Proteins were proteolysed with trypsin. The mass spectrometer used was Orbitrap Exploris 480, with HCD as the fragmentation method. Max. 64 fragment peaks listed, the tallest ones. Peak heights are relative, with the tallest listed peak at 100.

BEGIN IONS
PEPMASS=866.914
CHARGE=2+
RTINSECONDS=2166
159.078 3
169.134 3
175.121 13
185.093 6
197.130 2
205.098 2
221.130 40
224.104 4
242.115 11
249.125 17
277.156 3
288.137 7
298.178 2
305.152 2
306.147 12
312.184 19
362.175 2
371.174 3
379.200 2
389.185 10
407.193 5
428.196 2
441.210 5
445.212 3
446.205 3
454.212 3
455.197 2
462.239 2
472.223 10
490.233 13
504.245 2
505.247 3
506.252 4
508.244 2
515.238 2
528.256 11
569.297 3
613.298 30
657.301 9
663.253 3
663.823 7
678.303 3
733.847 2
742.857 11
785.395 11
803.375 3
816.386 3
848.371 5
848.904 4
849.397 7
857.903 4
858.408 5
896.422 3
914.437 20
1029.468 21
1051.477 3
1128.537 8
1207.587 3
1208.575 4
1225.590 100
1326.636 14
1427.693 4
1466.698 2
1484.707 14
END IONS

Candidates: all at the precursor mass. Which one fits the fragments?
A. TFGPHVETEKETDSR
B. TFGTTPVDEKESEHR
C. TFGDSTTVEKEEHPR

Best fit: B

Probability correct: 99%
Peak annotations: 1225.590 -> y10; 221.130 -> a2; 613.298 -> y10++; 1029.468 -> y8; 914.437 -> y7; 312.184 -> y2; 249.125 -> b2; 1326.636 -> y11; 1484.707 -> y13; 490.233 -> b5-H2O; 175.121 -> y1; 306.147 -> b3; 785.395 -> y6; 528.256 -> y4; 742.857 -> y13++; 389.185 -> b4-H2O; 657.301 -> y5; 1128.537 -> y9; 288.137 -> b3-H2O; 663.823 -> y11++; 858.408 -> precursor-NH3++; 407.193 -> b4; 1427.693 -> y12; 1207.587 -> y10-H2O; 569.297 -> PVDEK internal; 169.134 -> PV-CO internal; 816.386 -> y14++; 159.078 -> GT internal; 896.422 -> y7-H2O; 1466.698 -> y13-H2O; 733.847 -> y13-H2O++; 508.244 -> b5; 197.130 -> PV internal; 379.200 -> a4; 515.238 -> y8++; 205.098 -> FG internal; 298.178 -> TPV internal